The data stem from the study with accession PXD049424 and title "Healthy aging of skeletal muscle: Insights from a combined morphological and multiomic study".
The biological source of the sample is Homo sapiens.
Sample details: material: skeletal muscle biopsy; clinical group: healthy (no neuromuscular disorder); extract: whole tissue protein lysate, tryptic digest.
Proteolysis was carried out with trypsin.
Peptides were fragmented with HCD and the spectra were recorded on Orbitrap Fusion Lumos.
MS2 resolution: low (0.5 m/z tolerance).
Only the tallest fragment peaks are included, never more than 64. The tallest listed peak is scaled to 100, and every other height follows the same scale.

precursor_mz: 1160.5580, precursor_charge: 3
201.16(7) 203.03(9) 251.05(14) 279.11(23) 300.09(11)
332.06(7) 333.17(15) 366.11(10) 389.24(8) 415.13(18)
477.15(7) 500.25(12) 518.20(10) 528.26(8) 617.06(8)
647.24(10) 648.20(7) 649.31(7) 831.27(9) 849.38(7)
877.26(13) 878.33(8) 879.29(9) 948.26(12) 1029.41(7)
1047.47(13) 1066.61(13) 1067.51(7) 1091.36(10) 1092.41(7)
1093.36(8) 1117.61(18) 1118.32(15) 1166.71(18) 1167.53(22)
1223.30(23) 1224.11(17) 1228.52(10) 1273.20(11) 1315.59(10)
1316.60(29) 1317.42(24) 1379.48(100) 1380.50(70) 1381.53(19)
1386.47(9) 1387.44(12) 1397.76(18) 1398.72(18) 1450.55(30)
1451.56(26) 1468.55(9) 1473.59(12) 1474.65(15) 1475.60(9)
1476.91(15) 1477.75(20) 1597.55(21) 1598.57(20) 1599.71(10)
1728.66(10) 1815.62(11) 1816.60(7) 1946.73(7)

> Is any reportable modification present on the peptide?
None to report.

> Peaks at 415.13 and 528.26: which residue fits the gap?
They sit 113.13 apart, and that matches leucine or isoleucine (L/I) (residue mass 113.08).

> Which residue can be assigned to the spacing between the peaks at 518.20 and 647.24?
The step is 129.04; glutamate (E) has residue mass 129.04 and matches it.

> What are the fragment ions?
389.24	y3
518.20	y4
647.24	y5
877.26	y7
1091.36	y9
1228.52	y10
1315.59	y11
1386.47	y12
1473.59	y13
1066.61	y19^2
1166.71	y21^2
1223.30	y22^2
1316.60	y24^2
1397.76	y25^2
1476.91	y27^2
300.09	b3
415.13	b4
528.26	b5
849.38	b8
1047.47	b20^2
831.27	b8-H2O
500.25	y4-H2O or a5
878.33	y7 13C
1092.41	y9 13C

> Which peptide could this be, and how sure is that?
GLEDLGTYSVIVTDADEDISASHTLTEEELEK, probability 0.99

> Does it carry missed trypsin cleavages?
No missed sites.

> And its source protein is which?
Myomesin-3 (MYOM3, Q5VTT5), residues 962 to 993.